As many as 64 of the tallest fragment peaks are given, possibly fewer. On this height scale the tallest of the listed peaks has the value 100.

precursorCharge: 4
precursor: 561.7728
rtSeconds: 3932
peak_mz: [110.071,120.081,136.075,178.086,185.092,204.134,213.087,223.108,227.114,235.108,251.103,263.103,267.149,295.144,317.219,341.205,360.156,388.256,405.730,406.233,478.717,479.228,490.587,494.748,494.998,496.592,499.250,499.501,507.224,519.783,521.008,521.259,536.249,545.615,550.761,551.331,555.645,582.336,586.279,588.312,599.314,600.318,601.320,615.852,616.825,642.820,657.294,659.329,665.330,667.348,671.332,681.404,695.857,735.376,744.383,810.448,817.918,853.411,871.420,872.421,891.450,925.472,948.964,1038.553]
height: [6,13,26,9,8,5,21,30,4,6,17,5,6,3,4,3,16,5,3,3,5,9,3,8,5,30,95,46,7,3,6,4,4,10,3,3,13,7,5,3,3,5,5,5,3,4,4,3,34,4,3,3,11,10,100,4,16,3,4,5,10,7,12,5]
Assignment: YSPDFFPGTGHIDEVGHALGK - very strong
Mods: none; Molecular formula: C103H146N26O31; Theoretical neutral mass: 2243.0647 Da; Precursor error: -1.2 ppm; Cleavages seen: 18 of 20; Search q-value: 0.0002
Peak assignments:
* 204.134 = y2+
* 317.219 = y3+
* 388.256 = y4+
* 582.336 = y6+
* 681.404 = y7+
* 341.205 = y7++
* 810.448 = y8+
* 405.730 = y8++
* 925.472 = y9+
* 1038.553 = y10+
* 519.783 = y10++
* 588.312 = y11++
* 616.825 = y12++
* 667.348 = y13++
* 695.857 = y14++
* 744.383 = y15++
* 496.592 = y15+++
* 817.918 = y16++
* 545.615 = y16+++
* 891.450 = y17++
* 948.964 = y18++
* 665.330 = y19+++
* 499.250 = y19++++
* 521.008 = y20++++
* 251.103 = b2+
* 735.376 = y15-H2O++
* 223.108 = a2+
* 185.092 = SP internal
* 213.087 = PD internal
* 235.108 = DF-CO internal
* 263.103 = DF internal
* 267.149 = FF-CO internal
* 295.144 = FF internal
* 360.156 = PDF internal
* 507.224 = PDFF internal
* 110.071 = imm. H
* 120.081 = imm. F
* 136.075 = imm. Y
* 499.501 = y19++++ isotope
* 521.259 = y20++++ isotope

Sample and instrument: Species in the dataset: Yarrowia lipolytica and Rhodotorula toruloides. Sample details: strain: IFO0880; material: cells; method: label-free data-dependent acquisition, Orbitrap Fusion Lumos. Proteins were subjected to digestion with trypsin. Precursors were fragmented using HCD.